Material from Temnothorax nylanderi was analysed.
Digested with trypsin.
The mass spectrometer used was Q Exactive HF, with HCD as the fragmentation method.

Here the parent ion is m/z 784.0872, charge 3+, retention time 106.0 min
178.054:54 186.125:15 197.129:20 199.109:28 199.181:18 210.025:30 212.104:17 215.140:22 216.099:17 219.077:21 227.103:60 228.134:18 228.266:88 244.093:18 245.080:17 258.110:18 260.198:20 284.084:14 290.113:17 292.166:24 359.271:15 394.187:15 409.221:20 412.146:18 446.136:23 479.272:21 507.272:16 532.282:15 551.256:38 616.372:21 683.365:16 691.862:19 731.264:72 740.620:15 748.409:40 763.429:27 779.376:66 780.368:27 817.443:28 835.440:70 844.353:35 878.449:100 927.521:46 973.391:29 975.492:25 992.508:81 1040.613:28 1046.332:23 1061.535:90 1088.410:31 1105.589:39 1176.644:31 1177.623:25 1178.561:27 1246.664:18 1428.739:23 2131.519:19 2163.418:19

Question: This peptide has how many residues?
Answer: 22 residues in total.

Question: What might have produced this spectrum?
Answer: {"GQAHLGLASPEIAINDFQEVLK": "very high, 99%"}

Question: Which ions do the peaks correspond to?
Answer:
  260.198 y2
  359.271 y3
  394.187 b4
  409.221 b9-H2O^2
  479.272 a5
  507.272 b5
  616.372 y5
  748.409 b8
  763.429 y6
  817.443 b9-H2O
  835.440 b9
  878.449 y7
  975.492 y8-NH3
  992.508 y8
  1061.535 b11
  1105.589 y9
  1176.644 y10

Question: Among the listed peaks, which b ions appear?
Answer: b4, b5, b8, b9 and b11.

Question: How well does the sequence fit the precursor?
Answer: Calculated m/z 784.0849 implies an error of +2.9 ppm.

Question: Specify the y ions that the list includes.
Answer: y2, y3, y5, y6, y7, y8, y9 and y10.

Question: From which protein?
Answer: peptidylprolyl isomerase (LOC112454367, A0A6J1PP45, Temnothorax curvispinosus), residues 341 to 362 (not unique: other genes encoding it, 1).